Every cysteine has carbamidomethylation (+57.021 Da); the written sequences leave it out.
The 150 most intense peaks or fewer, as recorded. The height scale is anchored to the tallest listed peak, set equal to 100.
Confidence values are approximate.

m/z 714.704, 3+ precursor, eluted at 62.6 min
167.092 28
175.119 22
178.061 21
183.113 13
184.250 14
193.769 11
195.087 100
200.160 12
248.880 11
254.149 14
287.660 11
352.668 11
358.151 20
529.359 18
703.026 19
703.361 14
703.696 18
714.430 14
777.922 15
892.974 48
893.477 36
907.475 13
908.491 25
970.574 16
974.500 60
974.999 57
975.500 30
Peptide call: GHYTEGAELVDQVVDVVRR
Probability: 0.90
Formula: C92H148N28O31
Calculated monoisotopic mass: 2141.0865 Da
Explained intensity: 67%
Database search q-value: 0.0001
Source protein: Tubulin beta chain (ASPBRDRAFT_41588, A0A1L9UQR6)
Position in protein: 104-122
Order not shown by the fragments: G1-H2, T4-E5, G6-D11, Q12-D15, V16-R18
Peak identities: 167.09 = a2+ | 175.12 = y1+ | 195.09 = b2+ | 358.15 = b3+ | 529.36 = y4+ | 777.92 = y14++ | 892.97 = y16++ | 893.48 = y16++ isotope | 970.57 = y8+ | 974.50 = y17++ | 975.00 = y17++ isotope | 975.50 = y17++ 2nd isotope

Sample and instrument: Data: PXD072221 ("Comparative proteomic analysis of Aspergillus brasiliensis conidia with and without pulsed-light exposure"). The specimen is from Aspergillus brasiliensis CBS 101740. Sample conditions: strain: CBS 101740; material: conidia; treatment: pulsed light; dose: 1.24 J/cm2. enzyme=trypsin. The measurements were made on Q Exactive HF.